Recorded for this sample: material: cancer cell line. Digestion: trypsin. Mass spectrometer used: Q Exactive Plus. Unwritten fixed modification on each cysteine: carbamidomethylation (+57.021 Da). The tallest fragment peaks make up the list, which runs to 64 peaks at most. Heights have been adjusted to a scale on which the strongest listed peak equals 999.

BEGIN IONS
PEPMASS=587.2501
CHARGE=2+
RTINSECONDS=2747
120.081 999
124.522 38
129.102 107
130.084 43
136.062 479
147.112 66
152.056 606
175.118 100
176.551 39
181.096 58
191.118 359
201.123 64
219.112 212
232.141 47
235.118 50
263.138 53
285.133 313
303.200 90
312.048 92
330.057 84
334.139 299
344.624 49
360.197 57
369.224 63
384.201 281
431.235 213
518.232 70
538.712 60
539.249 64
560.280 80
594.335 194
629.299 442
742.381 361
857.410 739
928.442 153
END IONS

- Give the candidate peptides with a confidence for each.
  FADLS(+79.97)EAANR
Confidence: firm

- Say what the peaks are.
  imm F (120.081) | y1 (175.118) | a2 (191.118) | b2 (219.112) | b3 (334.139) | y3 (360.197) | y4 (431.235) | y5 (560.280) | y6-H3PO4 (629.299) | y7-H3PO4 (742.381) | y8-H3PO4 (857.410) | y9-H3PO4 (928.442)

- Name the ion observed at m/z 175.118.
  The ion y1 accounts for m/z 175.118: the last residue (R), charge 1+.

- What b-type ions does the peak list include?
  b2 and b3.

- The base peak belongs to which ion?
  The peak at m/z 120.081 is the ion imm F, which here means the immonium ion of phenylalanine.